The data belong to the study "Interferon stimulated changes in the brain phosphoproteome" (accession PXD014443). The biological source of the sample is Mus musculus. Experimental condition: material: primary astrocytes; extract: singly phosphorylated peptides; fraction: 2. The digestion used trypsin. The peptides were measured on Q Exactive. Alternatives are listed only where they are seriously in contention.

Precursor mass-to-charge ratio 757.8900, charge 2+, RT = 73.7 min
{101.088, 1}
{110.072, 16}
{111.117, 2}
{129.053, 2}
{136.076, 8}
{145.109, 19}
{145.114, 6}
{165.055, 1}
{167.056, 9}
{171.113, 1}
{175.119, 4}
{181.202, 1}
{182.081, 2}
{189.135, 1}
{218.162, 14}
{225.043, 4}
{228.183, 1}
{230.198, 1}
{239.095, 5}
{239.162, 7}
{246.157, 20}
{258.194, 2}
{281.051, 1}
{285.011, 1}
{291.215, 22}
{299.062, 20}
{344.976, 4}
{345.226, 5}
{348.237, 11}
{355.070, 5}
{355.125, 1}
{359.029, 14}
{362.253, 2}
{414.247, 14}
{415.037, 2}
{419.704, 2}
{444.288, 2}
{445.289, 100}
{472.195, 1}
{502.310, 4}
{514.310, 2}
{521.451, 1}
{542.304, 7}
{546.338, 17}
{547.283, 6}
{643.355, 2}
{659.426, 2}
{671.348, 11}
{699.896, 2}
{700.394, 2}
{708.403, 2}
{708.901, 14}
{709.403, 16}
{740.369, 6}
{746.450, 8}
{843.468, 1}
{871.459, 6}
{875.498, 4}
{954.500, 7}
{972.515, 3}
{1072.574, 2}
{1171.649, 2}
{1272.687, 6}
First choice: [iTRAQ4plex]-TVS[Phospho]QESLTPGK[iTRAQ4plex]
Probability correct: 99%
Also possible: none
Formula: C56[13C]6H108N15[15N]2O24P
Share of listed intensity explained: 63%
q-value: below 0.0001
Order taken from the database: S3-Q4
Ions assigned: 145.109 -> cleaved tag, 218.162 -> a1, 246.157 -> b1, 291.215 -> y1, 345.226 -> b2, 348.237 -> y2, 414.247 -> b3-H3PO4, 445.289 -> y3, 542.304 -> b4-H3PO4, 546.338 -> y4, 659.426 -> y5, 671.348 -> b5-H3PO4, 708.901 -> p-H3PO4 2+, 709.403 -> p-H3PO4 2+ M+1, 746.450 -> y6, 871.459 -> b7-H3PO4, 875.498 -> y7, 972.515 -> b8-H3PO4, 1072.574 -> y9-H3PO4, 1171.649 -> y10-H3PO4